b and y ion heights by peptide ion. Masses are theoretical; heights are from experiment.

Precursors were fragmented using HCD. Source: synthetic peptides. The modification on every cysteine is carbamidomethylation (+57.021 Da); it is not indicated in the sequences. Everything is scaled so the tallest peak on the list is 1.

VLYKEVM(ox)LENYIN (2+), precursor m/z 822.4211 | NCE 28
133.061	0.42 (y1);
213.160	0.48 (b2);
246.145	0.57 (y2);
376.223	0.07 (b3);
409.208	0.06 (y3);
440.236	0.17 (b7++);
496.778	0.11 (b8++);
504.318	0.05 (b4);
523.251	0.04 (y4);
561.299	0.24 (b9++);
618.321	0.34 (b10++);
633.361	0.19 (b5);
652.294	0.02 (y5);
699.852	1.00 (b11++);
732.429	0.25 (b6);
756.394	0.01 (b12++);
765.378	0.01 (y6);
879.464	0.40 (b7);
992.549	0.24 (b8);
1121.591	0.31 (b9);
1235.634	0.48 (b10);
1268.619	0.03 (y10);
1398.697	0.33 (b11);
1431.682	0.03 (y11);
1511.781	0.02 (b12)

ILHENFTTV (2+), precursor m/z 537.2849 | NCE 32
110.071	0.22 (imm. H);
118.086	0.50 (y1);
219.134	1.00 (y2);
227.175	0.07 (b2);
304.164	0.03 (b5++);
320.182	0.03 (y3);
364.234	0.37 (b3);
428.222	0.03 (b7++);
493.277	0.26 (b4);
607.320	0.43 (b5);
754.388	0.49 (b6);
855.436	0.19 (b7);
956.484	0.06 (b8)

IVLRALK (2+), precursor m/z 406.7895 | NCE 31
147.113	0.12 (y1);
213.160	0.14 (b2);
241.676	0.01 (b4++);
260.197	0.01 (y2);
277.195	0.01 (b5++);
300.713	0.02 (y5++);
331.234	0.01 (y3);
350.247	0.13 (y6++);
482.345	0.04 (b4);
487.335	0.08 (y4);
553.382	0.12 (b5);
600.419	1.00 (y5);
666.466	0.17 (b6);
699.488	0.69 (y6)

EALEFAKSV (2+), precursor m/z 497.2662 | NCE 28
118.086	0.14 (y1);
201.087	0.71 (b2);
205.118	0.35 (y2);
276.163	0.01 (y5++);
314.171	0.18 (b3);
333.213	0.59 (y3);
340.684	0.02 (y6++);
397.226	0.15 (y7++);
404.250	0.61 (y4);
432.745	0.01 (y8++);
443.214	0.06 (b4);
551.319	1.00 (y5);
590.282	0.01 (b5);
661.319	0.02 (b6);
680.361	0.58 (y6);
789.414	0.01 (b7);
793.445	0.24 (y7);
864.483	0.04 (y8);
876.446	0.03 (b8)

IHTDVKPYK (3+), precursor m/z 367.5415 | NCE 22
147.113	0.16 (y1);
204.118	0.04 (y3++);
251.150	0.31 (b2);
268.166	0.03 (y4++);
310.176	0.06 (y2);
317.700	1.00 (y5++);
375.213	0.03 (y6++);
407.229	0.75 (y3);
425.737	0.30 (y7++);
467.225	0.63 (b4);
477.756	0.10 (b8++);
494.267	0.57 (y8++);
535.324	0.07 (y4);
566.293	0.10 (b5);
634.392	0.02 (y5);
850.467	0.03 (y7)

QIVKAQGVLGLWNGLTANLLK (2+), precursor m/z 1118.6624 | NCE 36
147.113	0.24 (y1);
242.150	1.00 (b2);
260.197	0.33 (y2);
341.218	0.52 (b3);
373.281	0.12 (y3);
469.313	0.11 (b4);
487.324	0.32 (y4);
540.350	0.30 (b5);
558.361	0.40 (y5);
659.409	0.58 (y6);
668.409	0.11 (b6);
772.493	0.07 (y7);
824.499	0.08 (b8);
829.514	0.40 (y8);
937.583	0.07 (b9);
943.557	0.37 (y9);
948.557	0.09 (y18++);
1129.636	0.40 (y10);
1242.720	0.08 (y11);
1299.742	0.46 (y12);
1412.826	0.34 (y13);
1568.916	0.28 (y15);
1768.012	0.08 (y17)

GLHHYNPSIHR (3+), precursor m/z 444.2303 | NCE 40
171.113	0.20 (b2);
175.119	1.00 (y1);
305.177	0.11 (y5++);
308.172	0.33 (b3);
312.178	0.30 (y2);
361.672	0.11 (b6++);
425.262	0.30 (y3);
445.231	0.14 (b4);
512.294	0.44 (y4);
608.294	0.10 (b5);
609.347	0.51 (y5);
723.390	0.16 (y6);
886.453	0.11 (y7)

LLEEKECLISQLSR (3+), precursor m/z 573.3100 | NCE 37
175.119	0.19 (y1);
227.175	0.17 (b2);
262.151	0.10 (y2);
356.218	0.02 (b3);
375.235	0.15 (y3);
451.718	0.01 (b7++);
503.294	0.16 (y4);
590.326	1.00 (y5);
613.356	0.02 (b5);
617.335	0.12 (y10++);
681.856	0.03 (y11++);
703.410	0.40 (y6);
742.398	0.02 (b6);
746.377	0.05 (y12++);
802.919	0.04 (y13++);
816.494	0.16 (y7);
902.429	0.10 (b7);
976.524	0.33 (y8);
1015.513	0.06 (b8);
1105.567	0.29 (y9);
1233.662	0.04 (y10)

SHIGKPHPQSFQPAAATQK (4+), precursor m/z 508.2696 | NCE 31
147.113	0.19 (y1);
225.098	0.46 (b2);
259.650	0.04 (y5++);
275.171	0.08 (y2);
338.182	0.24 (b3);
343.695	0.67 (y7++);
376.219	0.16 (y3);
379.209	0.04 (b7++);
395.204	0.05 (b4);
447.256	0.22 (y4);
448.898	0.14 (b12+++);
491.764	0.11 (b9++);
518.293	0.84 (y5);
535.281	0.45 (b10++);
589.330	0.24 (y6);
608.815	0.60 (b11++);
672.844	1.00 (b12++);
686.383	0.81 (y7);
757.410	0.16 (b7);
814.442	0.16 (y8)

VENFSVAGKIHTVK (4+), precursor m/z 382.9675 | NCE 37
147.113	1.00 (y1);
229.118	0.86 (b2);
246.181	0.14 (y2);
343.161	0.64 (b3);
347.229	0.59 (y3);
391.748	0.40 (y7++);
427.266	0.39 (y8++);
484.288	0.53 (y4);
490.230	0.13 (b4);
597.372	0.51 (y5);
782.488	0.14 (y7);
853.525	0.09 (y8)

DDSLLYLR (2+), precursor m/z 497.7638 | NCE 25
175.119	0.08 (y1);
231.061	0.33 (b2);
282.679	0.01 (y4++);
288.203	0.12 (y2);
318.093	0.32 (b3);
339.221	0.02 (y5++);
382.737	0.02 (y6++);
431.177	0.13 (b4);
440.250	0.01 (y7++);
451.266	0.67 (y3);
544.261	0.05 (b5);
564.350	1.00 (y4);
677.434	0.25 (y5);
707.325	0.01 (b6);
764.466	0.38 (y6);
820.409	0.01 (b7);
879.493	0.01 (y7)